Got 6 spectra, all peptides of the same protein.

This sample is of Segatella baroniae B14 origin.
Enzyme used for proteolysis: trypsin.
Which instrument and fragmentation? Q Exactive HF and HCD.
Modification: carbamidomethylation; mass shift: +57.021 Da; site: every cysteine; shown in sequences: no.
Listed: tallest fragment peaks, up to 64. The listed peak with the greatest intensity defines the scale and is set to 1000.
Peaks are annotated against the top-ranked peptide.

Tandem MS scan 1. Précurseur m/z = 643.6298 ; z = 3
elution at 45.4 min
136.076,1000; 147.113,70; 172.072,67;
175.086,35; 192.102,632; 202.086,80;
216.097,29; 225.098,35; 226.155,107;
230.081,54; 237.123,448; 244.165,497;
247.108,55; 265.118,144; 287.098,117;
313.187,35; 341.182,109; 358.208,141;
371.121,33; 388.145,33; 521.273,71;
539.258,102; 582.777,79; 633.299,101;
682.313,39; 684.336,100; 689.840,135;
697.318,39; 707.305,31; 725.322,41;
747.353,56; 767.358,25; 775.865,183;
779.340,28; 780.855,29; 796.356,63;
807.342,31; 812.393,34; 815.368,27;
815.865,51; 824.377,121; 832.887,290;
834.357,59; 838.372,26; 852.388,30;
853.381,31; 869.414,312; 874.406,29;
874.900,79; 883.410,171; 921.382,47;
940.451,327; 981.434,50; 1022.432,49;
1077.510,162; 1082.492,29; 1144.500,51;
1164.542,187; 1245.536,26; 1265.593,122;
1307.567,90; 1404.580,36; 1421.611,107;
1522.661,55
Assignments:
147.113,y(1) +K
244.165,y(2) +P
358.208,y(3) +N
521.273,y(4) +Y
684.336,y(5) +Y
812.393,y(6) +Q
869.414,y(7) +G
940.451,y(8) +A
1077.510,y(9) +H
539.258,y(9)²⁺
1164.542,y(10) +S
582.777,y(10)²⁺
1265.593,y(11) +T
633.299,y(11)²⁺
689.840,y(12)²⁺ +L
747.353,y(13)²⁺ +D
775.865,y(14)²⁺ +G
832.887,y(15)²⁺ +N
883.410,y(16)²⁺ +T
265.118,b(2) +YT
226.155,y(2)-H2O
341.182,y(3)-NH3
767.358,y(14)-NH3²⁺
824.377,y(15)-NH3²⁺
874.406,y(16)-H2O²⁺
874.900,y(16)-NH3²⁺
247.108,b(2)-H2O
834.357,b(8)-H2O
237.123,a(2)
172.072,internal NG
216.097,internal TN
225.098,internal SH
287.098,internal NGD
388.145,internal TNGD
136.076,immonium Y
Likeliest peptide: YTNGDLTSHAGQYYNPK
Chance of being right: 0.99

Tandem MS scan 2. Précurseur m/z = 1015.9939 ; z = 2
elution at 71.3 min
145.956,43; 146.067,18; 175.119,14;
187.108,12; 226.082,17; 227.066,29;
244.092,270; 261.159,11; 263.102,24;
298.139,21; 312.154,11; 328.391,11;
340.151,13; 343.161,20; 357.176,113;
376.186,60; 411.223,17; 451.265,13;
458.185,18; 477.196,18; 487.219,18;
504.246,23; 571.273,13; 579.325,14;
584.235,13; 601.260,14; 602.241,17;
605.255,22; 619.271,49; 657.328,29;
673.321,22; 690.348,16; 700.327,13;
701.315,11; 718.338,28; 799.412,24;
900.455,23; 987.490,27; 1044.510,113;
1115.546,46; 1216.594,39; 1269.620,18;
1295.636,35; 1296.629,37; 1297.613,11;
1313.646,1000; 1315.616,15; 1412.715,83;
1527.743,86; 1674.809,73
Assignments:
175.119,y(1) +R
451.265,y(3) +YL
579.325,y(4) +Q
799.412,y(6) +GY
900.455,y(7) +T
1115.546,y(10) +AGS
1216.594,y(11) +T
1313.646,y(12) +P
657.328,y(12)²⁺
1412.715,y(13) +V
1527.743,y(14) +D
1674.809,y(15) +F
244.092,b(2) +DQ
357.176,b(3) +I
504.246,b(4) +F
619.271,b(5) +D
718.338,b(6) +V
1295.636,y(12)-H2O
1296.629,y(12)-NH3
226.082,b(2)-H2O
227.066,b(2)-NH3
340.151,b(3)-NH3
487.219,b(4)-NH3
601.260,b(5)-H2O
602.241,b(5)-NH3
700.327,b(6)-H2O
701.315,b(6)-NH3
690.348,a(6)
261.159,internal IF
263.102,internal FD
312.154,internal DVP
376.186,internal IFD
Likeliest peptide: DQIFDVPTAGSTGYQYLR
Chance of being right: 0.99

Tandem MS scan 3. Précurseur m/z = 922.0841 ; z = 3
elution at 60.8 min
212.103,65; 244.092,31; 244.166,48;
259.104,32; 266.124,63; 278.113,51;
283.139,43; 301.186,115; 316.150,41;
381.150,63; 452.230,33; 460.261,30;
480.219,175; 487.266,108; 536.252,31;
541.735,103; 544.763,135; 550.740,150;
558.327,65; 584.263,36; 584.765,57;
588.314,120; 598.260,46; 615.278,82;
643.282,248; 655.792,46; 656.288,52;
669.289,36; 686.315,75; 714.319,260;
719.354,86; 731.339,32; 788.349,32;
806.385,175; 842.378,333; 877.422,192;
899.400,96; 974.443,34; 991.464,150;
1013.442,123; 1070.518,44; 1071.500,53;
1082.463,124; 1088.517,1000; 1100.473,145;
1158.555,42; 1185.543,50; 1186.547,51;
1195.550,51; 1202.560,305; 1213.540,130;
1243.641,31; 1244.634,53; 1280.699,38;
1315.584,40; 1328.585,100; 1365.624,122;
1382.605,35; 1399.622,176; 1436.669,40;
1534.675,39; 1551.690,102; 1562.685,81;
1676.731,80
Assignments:
244.166,y(2) +PK
301.186,y(3) +G
487.266,y(4) +W
588.314,y(5) +T
719.354,y(6) +M
806.385,y(7) +S
877.422,y(8) +A
991.464,y(9) +N
1088.517,y(10) +P
544.763,y(10)²⁺
1202.560,y(11) +N
1365.624,y(12) +Y
1436.669,y(13) +A
1551.690,y(14) +D
266.124,b(2) +HQ
381.150,b(3) +D
480.219,b(4) +V
643.282,b(5) +Y
714.319,b(6) +A
842.378,b(7) +Q
899.400,b(8) +G
1013.442,b(9) +N
1100.473,b(10) +S
550.740,b(10)²⁺
1328.585,b(12) +ID
1399.622,b(13) +A
1562.685,b(14) +Y
1676.731,b(15) +N
974.443,y(9)-NH3
1071.500,y(10)-NH3
536.252,y(10)-NH3²⁺
1185.543,y(11)-NH3
1082.463,b(10)-H2O
541.735,b(10)-H2O²⁺
1195.550,b(11)-H2O
655.792,b(12)-H2O²⁺
656.288,b(12)-NH3²⁺
1382.605,b(13)-NH3
212.103,internal NP
244.092,internal QD
259.104,internal GNS
278.113,internal YN
283.139,internal PNA
316.150,internal SID
1186.547,y(11)-NH3 isotope
Likeliest peptide: HQDVYAQGNSIDAYNPNASMTWGPK
Chance of being right: 0.99

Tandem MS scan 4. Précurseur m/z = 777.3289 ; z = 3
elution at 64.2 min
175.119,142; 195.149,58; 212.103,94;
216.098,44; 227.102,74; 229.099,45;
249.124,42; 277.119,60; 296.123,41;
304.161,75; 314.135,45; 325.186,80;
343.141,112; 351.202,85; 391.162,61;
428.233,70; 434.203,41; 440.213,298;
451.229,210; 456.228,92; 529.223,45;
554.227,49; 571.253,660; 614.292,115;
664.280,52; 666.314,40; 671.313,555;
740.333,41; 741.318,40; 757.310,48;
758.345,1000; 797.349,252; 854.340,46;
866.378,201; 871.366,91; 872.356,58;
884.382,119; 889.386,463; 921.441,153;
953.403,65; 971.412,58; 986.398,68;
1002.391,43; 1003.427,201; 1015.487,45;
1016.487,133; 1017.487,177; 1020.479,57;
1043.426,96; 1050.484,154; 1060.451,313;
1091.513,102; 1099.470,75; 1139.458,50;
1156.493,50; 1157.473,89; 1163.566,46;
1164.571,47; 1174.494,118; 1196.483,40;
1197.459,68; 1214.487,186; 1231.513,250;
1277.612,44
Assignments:
175.119,y(1) +R
304.161,y(2) +E
451.229,y(3) +F
614.292,y(4) +Y
671.313,y(5) +G
758.345,y(6) +S
889.386,y(7) +M
1003.427,y(8) +N
1060.451,y(9) +G
1174.494,y(10) +N
1231.513,y(11) +G
229.099,b(2) +MP
343.141,b(3) +N
456.228,b(4) +L
571.253,b(5) +D
797.349,b(7) +PE
884.382,b(8) +S
971.412,b(9) +S
1099.470,b(10) +Q
1156.493,b(11) +G
434.203,y(3)-NH3
740.333,y(6)-H2O
741.318,y(6)-NH3
872.356,y(7)-NH3
986.398,y(8)-NH3
1043.426,y(9)-NH3
1157.473,y(10)-NH3
1214.487,y(11)-NH3
554.227,b(5)-NH3
866.378,b(8)-H2O
953.403,b(9)-H2O
1139.458,b(11)-NH3
428.233,a(4)
212.103,internal PN
216.098,internal SQ
227.102,internal PE
249.124,internal FE-CO
277.119,internal FE
296.123,internal PES-H2O
314.135,internal PES
325.186,internal PNL
440.213,internal PNLD
529.223,internal PESSQ
Likeliest peptide: MPNLDPESSQGNGNMSGYFER
Chance of being right: 0.99

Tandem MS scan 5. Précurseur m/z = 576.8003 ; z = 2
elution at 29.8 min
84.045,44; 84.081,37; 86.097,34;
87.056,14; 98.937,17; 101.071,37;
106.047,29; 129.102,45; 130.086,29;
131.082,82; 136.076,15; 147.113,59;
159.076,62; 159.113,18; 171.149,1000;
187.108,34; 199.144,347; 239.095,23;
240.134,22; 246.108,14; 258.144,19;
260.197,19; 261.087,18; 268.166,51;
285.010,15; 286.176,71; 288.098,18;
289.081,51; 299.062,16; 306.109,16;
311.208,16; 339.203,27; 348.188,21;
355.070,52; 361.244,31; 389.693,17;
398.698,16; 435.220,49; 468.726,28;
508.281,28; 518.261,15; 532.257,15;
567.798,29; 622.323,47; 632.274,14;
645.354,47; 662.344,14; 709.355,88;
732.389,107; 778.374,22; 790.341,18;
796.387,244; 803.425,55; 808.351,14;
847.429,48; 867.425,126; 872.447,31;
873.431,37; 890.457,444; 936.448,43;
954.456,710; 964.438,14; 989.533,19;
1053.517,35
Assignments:
147.113,y(1) +K
260.197,y(2) +I
361.244,y(3) +T
508.281,y(4) +M[Oxidation]
622.323,y(5) +N
709.355,y(6) +S
796.387,y(7) +S
398.698,y(7)²⁺
867.425,y(8) +A
954.456,y(9) +S
1053.517,y(10) +V
199.144,b(2) +VV
286.176,b(3) +S
129.102,y(1)-H2O
130.086,y(1)-NH3
645.354,y(6)-CH4SO
732.389,y(7)-CH4SO
778.374,y(7)-H2O
389.693,y(7)-H2O²⁺
803.425,y(8)-CH4SO
890.457,y(9)-CH4SO
936.448,y(9)-H2O
468.726,y(9)-H2O²⁺
989.533,y(10)-CH4SO
518.261,y(10)-H2O²⁺
268.166,b(3)-H2O
339.203,b(4)-H2O
171.149,a(2)
567.798,precursor-H2O²⁺
131.082,internal SA-CO
159.076,internal SA
159.113,internal VS-CO
187.108,internal VS
240.134,internal VSA-H2O
246.108,internal SAS
258.144,internal VSA
84.081,immonium K-NH3
86.097,immonium L/I
87.056,immonium N
Likeliest peptide: VVSASSNM[Oxidation]TIK
Chance of being right: 0.99

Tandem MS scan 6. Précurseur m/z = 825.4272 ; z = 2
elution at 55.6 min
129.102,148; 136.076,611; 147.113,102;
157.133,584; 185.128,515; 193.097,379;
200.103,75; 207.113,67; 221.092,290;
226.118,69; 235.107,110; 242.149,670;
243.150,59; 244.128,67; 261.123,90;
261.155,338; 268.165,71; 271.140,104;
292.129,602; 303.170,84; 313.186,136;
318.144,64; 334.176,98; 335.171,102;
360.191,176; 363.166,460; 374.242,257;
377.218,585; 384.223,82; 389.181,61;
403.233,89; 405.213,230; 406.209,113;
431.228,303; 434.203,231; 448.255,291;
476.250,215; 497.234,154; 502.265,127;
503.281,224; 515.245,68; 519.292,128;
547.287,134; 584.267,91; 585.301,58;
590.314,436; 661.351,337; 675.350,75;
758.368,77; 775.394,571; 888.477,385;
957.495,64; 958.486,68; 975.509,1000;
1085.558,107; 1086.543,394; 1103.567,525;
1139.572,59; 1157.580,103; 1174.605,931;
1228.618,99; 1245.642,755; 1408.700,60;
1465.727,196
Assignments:
147.113,y(1) +K
261.155,y(2) +N
374.242,y(3) +L
503.281,y(4) +E
590.314,y(5) +S
661.351,y(6) +A
775.394,y(7) +N
888.477,y(8) +L
975.509,y(9) +S
1103.567,y(10) +Q
1174.605,y(11) +A
1245.642,y(12) +A
1408.700,y(13) +Y
1465.727,y(14) +G
185.128,b(2) +AL
242.149,b(3) +G
405.213,b(4) +Y
476.250,b(5) +A
547.287,b(6) +A
675.350,b(7) +Q
129.102,y(1)-H2O
244.128,y(2)-NH3
758.368,y(7)-NH3
957.495,y(9)-H2O
958.486,y(9)-NH3
1085.558,y(10)-H2O
1086.543,y(10)-NH3
1157.580,y(11)-NH3
1228.618,y(12)-NH3
157.133,a(2)
377.218,a(4)
448.255,a(5)
519.292,a(6)
193.097,internal GY-CO
200.103,internal AQ
207.113,internal YA-CO
221.092,internal GY
235.107,internal YA
271.140,internal AAQ
292.129,internal GYA
334.176,internal LGY
363.166,internal GYAA
434.203,internal YAAQ
136.076,immonium Y
243.150,b(3) isotope
Likeliest peptide: ALGYAAQSLNASELNK
Chance of being right: 0.99

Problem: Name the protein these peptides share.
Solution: Putative membrane protein (PBR_2390, D8DUB4).

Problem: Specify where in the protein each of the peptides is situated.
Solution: VVSASSNMTIK (81-91), ALGYAAQSLNASELNK (115-130), HQDVYAQGNSIDAYNPNASMTWGPK (271-295), YTNGDLTSHAGQYYNPK (313-329), DQIFDVPTAGSTGYQYLR (766-783), MPNLDPESSQGNGNMSGYFER (1016-1036).

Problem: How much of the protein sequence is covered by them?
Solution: A total of 108 of 1053 residues (10%).